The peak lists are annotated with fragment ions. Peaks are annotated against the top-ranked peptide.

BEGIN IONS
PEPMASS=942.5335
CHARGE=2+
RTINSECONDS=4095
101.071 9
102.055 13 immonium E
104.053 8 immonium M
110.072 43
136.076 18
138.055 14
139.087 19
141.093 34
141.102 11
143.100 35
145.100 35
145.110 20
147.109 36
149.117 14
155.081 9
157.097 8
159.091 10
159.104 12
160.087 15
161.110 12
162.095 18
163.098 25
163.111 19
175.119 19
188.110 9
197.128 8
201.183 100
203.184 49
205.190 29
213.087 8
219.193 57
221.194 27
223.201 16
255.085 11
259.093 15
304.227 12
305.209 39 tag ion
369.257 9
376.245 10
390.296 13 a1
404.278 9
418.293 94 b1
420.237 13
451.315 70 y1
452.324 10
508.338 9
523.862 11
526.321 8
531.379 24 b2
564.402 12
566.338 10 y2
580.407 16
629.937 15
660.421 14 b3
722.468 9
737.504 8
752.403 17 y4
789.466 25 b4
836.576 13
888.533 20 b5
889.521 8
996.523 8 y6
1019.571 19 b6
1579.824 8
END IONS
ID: (+304.21)-LIEEVMIGEDK(+304.21) (prob. 0.99)
Calculated mass: 1883.0535 Da | Precursor error: -0.6 ppm | Matched intensity: 28% | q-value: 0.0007 | Protein's organism: Homo sapiens | Precursor neutral mass: 1883.052 Da | Stretches of unproven order: G8-E9

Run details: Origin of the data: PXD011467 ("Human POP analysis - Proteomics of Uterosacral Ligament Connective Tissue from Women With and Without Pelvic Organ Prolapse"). Sample origin: Homo sapiens. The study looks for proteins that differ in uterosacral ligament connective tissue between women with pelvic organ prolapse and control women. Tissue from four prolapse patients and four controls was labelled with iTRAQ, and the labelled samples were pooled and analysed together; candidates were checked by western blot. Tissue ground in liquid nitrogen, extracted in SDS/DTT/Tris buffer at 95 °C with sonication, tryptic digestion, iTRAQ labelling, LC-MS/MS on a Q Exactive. Experimental condition: material: uterosacral ligament connective tissue. Protease used: trypsin. Instrument | Q Exactive.